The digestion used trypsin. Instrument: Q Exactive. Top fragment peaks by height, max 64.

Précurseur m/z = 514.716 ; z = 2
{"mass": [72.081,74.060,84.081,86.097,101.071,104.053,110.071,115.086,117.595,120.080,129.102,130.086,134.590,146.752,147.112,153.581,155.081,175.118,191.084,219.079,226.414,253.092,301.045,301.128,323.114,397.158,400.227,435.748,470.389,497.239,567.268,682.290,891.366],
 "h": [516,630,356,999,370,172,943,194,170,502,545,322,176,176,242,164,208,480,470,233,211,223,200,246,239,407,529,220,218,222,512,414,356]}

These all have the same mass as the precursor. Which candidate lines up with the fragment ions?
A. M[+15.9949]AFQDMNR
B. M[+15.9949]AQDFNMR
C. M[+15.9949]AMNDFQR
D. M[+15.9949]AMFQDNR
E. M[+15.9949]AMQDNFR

B fits best.

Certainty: 99%
Peak assignments:
101.071  immonium Q
104.053  immonium M
120.080  immonium F
155.081  b2-CH4SO
175.118  y1
191.084  a2
219.079  b2
567.268  y4
682.290  y5